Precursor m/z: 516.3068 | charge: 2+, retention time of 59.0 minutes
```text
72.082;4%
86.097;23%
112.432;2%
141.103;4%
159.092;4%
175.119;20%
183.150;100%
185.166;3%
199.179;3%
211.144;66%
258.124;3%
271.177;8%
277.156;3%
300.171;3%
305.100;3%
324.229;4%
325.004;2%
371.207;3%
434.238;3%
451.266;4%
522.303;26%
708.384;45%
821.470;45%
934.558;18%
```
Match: PLLWAYIR, probability 0.99
Mods: none | Mass error: +2.6 ppm | Cleavages seen: 6 of 7 | From protein: Leukotriene A-4 hydrolase homolog (SMACR_09169, A0A8S9A0X3) | Residues: 932-939 | Protein's organism: Sordaria macrospora | Residues whose order the peaks leave open: Y6-I7
Identified fragments: 86.10 -> imm L/I | 159.09 -> imm W | 175.12 -> y1 | 183.15 -> a2 | 211.14 -> b2 | 258.12 -> int. WA | 271.18 -> y2-17 | 277.16 -> int. YI | 300.17 -> int. LW | 324.23 -> b3 | 371.21 -> int. LWA | 434.24 -> y3-17 | 451.27 -> y3 | 522.30 -> y4 | 708.38 -> y5 | 821.47 -> y6 | 934.56 -> y7

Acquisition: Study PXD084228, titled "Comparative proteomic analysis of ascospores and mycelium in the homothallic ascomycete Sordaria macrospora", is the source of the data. Organism(s): Sordaria macrospora. Conditions of this sample: genotype: wild type; medium: SWG medium. Digestion enzyme: trypsin. How were the spectra acquired? On Q Exactive HF, using HCD.